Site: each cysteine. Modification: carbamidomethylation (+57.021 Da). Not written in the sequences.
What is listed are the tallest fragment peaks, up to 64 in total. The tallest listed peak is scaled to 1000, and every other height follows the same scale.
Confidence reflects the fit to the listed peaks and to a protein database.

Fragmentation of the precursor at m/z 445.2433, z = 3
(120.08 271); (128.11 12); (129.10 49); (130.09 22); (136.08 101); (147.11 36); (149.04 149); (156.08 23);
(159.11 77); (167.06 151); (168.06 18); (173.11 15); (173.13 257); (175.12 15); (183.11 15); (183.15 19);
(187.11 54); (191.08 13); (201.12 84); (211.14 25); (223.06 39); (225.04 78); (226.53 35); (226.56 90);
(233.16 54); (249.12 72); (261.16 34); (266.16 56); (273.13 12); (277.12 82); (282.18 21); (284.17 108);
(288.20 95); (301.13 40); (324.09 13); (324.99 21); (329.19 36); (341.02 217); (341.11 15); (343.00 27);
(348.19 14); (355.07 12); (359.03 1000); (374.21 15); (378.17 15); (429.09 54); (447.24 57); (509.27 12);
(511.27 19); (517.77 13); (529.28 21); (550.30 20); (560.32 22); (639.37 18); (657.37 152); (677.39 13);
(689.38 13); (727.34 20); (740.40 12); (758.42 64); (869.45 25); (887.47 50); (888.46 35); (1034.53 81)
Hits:
#1 VSIFETPLYHK, near certain
PTMs: none; Calculated mass: 1332.7078 Da; Intensity explained: 32%; Cleavages seen: 9 of 10; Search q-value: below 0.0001; Protein: Phosphotransacetylase (Ferpe_0345, H9UAE3); Protein positions: 121-131; Peptide ends: one end was not made by the enzyme; Residues the ladder does not order: V1-S2
Peak labels:
mz,ion
120.08,immonium F
657.37,y(5)
284.17,y(2)
136.08,immonium Y
1034.53,y(8)
159.11,a(2)
758.42,y(6)
447.24,y(3)
266.16,y(2)-H2O
187.11,b(2)
887.47,y(7)
129.10,y(1)-H2O
147.11,y(1)
329.19,y(5)²⁺
869.45,y(7)-H2O
560.32,y(4)
130.09,y(1)-NH3
282.18,b(3)-H2O
511.27,internal PLYH
374.21,internal PLY
378.17,internal FET
348.19,internal SIF
517.77,y(8)²⁺
740.40,y(6)-H2O

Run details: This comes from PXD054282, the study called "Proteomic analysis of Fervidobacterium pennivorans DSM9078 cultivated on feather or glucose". The specimen is from Fervidobacterium pennivorans DSM 9078. Sample details: strain: DSM 9078; genome: CP003260. Proteins were digested with trypsin. Data were collected on Orbitrap Exploris 480.